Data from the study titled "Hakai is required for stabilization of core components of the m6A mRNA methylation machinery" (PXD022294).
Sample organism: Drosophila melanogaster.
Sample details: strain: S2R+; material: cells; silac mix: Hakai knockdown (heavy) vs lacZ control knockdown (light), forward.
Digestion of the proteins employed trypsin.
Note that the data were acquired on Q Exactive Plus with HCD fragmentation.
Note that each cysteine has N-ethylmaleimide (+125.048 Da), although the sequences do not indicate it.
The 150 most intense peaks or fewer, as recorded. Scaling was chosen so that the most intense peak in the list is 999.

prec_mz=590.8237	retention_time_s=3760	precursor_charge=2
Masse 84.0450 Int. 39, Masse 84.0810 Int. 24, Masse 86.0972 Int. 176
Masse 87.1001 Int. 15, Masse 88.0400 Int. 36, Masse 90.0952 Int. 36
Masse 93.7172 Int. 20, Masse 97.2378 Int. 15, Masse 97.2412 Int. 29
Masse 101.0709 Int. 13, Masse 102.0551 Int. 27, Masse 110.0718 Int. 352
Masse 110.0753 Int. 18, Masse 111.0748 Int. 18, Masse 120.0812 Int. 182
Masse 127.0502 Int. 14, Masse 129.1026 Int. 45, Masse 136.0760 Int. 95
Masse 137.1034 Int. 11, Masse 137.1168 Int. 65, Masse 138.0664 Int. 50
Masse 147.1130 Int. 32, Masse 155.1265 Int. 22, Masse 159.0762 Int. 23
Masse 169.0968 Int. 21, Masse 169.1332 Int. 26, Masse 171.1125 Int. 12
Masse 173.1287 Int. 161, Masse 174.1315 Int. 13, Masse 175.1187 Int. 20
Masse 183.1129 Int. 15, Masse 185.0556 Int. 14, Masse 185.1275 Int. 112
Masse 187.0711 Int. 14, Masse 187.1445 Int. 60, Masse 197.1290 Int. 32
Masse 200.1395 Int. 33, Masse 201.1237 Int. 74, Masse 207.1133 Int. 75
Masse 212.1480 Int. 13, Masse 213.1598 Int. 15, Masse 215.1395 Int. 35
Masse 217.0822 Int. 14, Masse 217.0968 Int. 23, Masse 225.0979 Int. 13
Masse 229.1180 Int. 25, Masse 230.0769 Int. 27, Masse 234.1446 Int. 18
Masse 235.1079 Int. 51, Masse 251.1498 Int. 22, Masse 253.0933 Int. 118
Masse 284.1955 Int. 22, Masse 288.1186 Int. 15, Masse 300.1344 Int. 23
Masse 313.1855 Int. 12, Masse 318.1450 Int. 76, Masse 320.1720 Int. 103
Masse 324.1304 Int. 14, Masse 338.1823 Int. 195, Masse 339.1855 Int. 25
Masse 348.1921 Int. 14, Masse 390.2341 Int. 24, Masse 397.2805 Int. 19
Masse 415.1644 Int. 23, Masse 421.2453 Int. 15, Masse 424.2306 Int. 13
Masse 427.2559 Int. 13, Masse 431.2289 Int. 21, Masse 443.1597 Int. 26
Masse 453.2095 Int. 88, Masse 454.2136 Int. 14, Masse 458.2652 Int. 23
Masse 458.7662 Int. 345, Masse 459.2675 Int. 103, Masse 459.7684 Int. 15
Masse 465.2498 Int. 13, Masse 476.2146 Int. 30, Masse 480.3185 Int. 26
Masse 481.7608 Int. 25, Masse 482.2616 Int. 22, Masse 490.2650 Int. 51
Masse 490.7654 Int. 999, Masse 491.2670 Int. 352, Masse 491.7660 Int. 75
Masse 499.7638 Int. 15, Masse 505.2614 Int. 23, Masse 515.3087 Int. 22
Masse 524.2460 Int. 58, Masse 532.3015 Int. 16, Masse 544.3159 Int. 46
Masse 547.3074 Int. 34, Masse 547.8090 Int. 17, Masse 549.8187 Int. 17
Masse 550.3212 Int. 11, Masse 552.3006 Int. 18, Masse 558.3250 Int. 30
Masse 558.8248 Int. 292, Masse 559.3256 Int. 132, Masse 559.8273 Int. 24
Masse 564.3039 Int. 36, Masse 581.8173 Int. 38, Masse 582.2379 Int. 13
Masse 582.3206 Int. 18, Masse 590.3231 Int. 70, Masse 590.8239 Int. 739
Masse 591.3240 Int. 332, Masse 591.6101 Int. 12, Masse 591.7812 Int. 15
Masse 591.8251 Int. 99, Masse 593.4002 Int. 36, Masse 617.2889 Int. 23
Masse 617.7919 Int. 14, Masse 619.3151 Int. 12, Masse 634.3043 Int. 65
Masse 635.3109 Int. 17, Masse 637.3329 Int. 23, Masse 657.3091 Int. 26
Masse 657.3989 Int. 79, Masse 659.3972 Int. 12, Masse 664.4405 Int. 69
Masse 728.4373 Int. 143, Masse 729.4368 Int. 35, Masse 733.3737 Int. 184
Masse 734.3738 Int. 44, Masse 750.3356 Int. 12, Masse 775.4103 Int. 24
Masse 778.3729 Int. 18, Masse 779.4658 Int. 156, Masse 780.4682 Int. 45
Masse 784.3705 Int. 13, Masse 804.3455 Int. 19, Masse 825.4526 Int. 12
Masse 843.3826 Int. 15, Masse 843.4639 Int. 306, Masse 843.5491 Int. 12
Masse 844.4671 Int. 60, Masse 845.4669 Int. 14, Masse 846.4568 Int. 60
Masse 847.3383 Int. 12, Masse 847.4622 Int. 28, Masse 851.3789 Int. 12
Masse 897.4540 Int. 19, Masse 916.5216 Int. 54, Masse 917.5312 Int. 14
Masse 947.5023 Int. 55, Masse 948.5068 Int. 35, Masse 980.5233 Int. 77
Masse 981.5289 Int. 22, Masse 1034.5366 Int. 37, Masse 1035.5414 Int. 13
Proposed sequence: SLHDAIM(ox)IVR(+10)
Chance of being right: 0.99
Chemical formula: C44[13C]6H87N11[15N]4O15S
Mass error: +1.6 ppm
Share of listed intensity explained: 72%
Bonds covered: 9 of 9
Protein: T-complex protein 1 subunit eta (CCT7, Q9VHL2)
Protein positions: 387-396
Taxon: Drosophila melanogaster
Peak labels:
mz,ion
185.1275,y(1)
284.1955,y(2)
397.2805,y(3)
544.3159,y(4)
657.3989,y(5)
728.4373,y(6)
843.4639,y(7)
980.5233,y(8)
490.7654,y(8)^2
547.3074,y(9)^2
201.1237,b(2)
338.1823,b(3)
453.2095,b(4)
524.2460,b(5)
637.3329,b(6)
784.3705,b(7)
897.4540,b(8)
480.3185,y(4)-CH4SO
593.4002,y(5)-CH4SO
664.4405,y(6)-CH4SO
779.4658,y(7)-CH4SO
825.4526,y(7)-H2O
916.5216,y(8)-CH4SO
458.7662,y(8)-CH4SO^2
481.7608,y(8)-H2O^2
515.3087,y(9)-CH4SO^2
183.1129,b(2)-H2O
320.1720,b(3)-H2O
619.3151,b(6)-H2O
173.1287,a(2)
558.8248,parent-CH4SO^2
581.8173,parent-H2O^2
590.8239,parent^2
159.0762,int. DA-CO
187.0711,int. DA
213.1598,int. IV
225.0979,int. HD-CO
251.1498,int. LH
253.0933,int. HD
324.1304,int. HDA
86.0972,imm. L/I
88.0400,imm. D
110.0718,imm. H
87.1001,imm. L/I M+1
111.0748,imm. H M+1
174.1315,a(2) M+1
339.1855,b(3) M+1
454.2136,b(4) M+1
459.2675,y(8)-CH4SO^2 M+1
459.7684,y(8)-CH4SO^2 M+2
482.2616,y(8)-H2O^2 M+1
491.2670,y(8)^2 M+1
491.7660,y(8)^2 M+2
547.8090,y(9)^2 M+1
559.3256,parent-CH4SO^2 M+1
559.8273,parent-CH4SO^2 M+2
582.3206,parent-H2O^2 M+1
591.3240,parent^2 M+1
591.8251,parent^2 M+2
729.4368,y(6) M+1
780.4682,y(7)-CH4SO M+1
844.4671,y(7) M+1
845.4669,y(7) M+2
917.5312,y(8)-CH4SO M+1
981.5289,y(8) M+1